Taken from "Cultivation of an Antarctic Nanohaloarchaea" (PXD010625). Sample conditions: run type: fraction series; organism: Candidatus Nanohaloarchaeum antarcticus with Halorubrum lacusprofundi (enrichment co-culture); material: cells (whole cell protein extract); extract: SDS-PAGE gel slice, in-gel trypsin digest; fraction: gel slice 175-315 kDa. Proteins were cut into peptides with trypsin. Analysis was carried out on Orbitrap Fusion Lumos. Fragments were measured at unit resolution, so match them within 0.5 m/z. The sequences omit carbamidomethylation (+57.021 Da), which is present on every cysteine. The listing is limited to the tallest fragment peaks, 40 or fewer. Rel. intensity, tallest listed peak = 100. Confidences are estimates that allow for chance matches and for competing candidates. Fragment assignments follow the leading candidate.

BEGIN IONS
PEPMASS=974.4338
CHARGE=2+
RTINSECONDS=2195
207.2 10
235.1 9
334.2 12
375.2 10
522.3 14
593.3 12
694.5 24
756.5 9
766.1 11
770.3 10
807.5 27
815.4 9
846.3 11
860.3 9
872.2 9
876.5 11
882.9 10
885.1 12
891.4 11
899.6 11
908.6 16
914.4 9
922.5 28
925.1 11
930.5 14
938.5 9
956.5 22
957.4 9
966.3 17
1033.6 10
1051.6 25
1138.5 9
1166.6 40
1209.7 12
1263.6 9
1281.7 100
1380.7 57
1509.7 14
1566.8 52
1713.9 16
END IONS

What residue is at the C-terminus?
Arginine, R.

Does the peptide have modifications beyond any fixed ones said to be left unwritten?
The answer is no.

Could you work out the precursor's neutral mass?
Neutral mass: 1946.853 Da; formula: (m/z − 1.00728) × 2.

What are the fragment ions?
207.2 is a2, 235.1 is b2, 375.2 is y3, 522.3 is y4, 593.3 is y5, 694.5 is y6, 807.5 is y7, 922.5 is y8, 1033.6 is y9-H2O, 1051.6 is y9, 1166.6 is y10, 1263.6 is y11-H2O, 1281.7 is y11, 1380.7 is y12, 1509.7 is y13, 1566.8 is y14, 1713.9 is y15

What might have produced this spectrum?
AYFGEVDDEDLTAFAER
Posterior probability: 0.99
Close rivals: none

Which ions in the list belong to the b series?
b2.